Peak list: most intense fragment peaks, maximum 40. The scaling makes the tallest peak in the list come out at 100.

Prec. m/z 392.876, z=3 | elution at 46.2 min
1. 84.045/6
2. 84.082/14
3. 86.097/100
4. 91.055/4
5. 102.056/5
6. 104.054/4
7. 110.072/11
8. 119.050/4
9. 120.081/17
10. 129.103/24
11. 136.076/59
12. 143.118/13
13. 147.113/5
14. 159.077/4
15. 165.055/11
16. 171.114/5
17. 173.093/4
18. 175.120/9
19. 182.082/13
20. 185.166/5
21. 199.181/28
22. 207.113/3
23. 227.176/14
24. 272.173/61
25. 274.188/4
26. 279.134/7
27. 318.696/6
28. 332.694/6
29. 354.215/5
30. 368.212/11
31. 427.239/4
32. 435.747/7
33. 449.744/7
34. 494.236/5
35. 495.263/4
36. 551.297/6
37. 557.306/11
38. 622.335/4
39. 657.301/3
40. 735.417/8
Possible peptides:
1) LKDGHLAYPY (likely, 80%)
Measured neutral mass: 1175.606 Da
Interpreted peaks:
84.08 Imm-K-NH3
86.10 Imm-L/I
110.07 Imm-H
136.08 Imm-Y
182.08 y1+
279.13 y2+
332.69 b6++
368.21 b7++
449.74 b8++
551.30 b5+
735.42 b7+

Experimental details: Source organism: Nematostella vectensis. Experimental condition: material: whole polyps (3 females pooled); strain: North Carolina population; treatment: control (20 °C, normal conditions). Proteins were proteolysed with trypsin. Tandem mass spectra were obtained on Q Exactive by means of HCD fragmentation.